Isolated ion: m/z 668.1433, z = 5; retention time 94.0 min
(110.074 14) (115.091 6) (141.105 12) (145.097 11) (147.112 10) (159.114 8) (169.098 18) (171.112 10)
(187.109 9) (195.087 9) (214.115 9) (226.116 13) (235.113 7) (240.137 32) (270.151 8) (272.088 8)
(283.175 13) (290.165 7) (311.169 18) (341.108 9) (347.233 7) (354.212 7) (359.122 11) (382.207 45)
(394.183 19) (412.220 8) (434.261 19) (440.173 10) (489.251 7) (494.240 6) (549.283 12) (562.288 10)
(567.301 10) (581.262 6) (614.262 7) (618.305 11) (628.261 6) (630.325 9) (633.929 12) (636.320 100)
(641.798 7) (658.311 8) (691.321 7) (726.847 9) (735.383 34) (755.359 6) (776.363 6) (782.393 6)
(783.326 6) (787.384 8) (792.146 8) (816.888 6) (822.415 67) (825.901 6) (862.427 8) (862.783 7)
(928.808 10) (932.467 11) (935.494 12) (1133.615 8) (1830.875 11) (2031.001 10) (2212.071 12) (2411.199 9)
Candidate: TAPAAAAPTPQPHHHHHHHVAPTISVSDSSLK (strong)
Precursor mass error: +4.2 ppm | Matched intensity: 54% | Cleavages seen: 12 of 31 | Residues whose order the peaks leave open: T1-A5, A6-T9, P10-Q11, P12-A21, P22-T23, S30-L31
Peak labels: 110.074 = H immonium | 145.097 = a2 | 147.112 = y1 | 169.098 = internal AP | 171.112 = internal VA | 214.115 = internal AAA | 226.116 = internal PQ | 311.169 = internal APAA | 347.233 = y3 | 382.207 = internal PAAAA | 412.220 = b5 | 434.261 = y4 | 549.283 = y5 | 567.301 = y11++ | 618.305 = y6-H2O | 636.320 = y6 | 735.383 = y7 | 787.384 = y21+++ | 822.415 = y8 | 862.427 = y23+++ | 935.494 = y9 | 1133.615 = y11

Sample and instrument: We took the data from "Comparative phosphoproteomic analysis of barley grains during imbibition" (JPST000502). Experimental condition: organism: Hordeum vulgare; strain: Golden Promise; material: embryo; extract: phosphopeptide enrichment (HAMMOC, titania). enzyme=trypsin. MS used: TripleTOF 5600.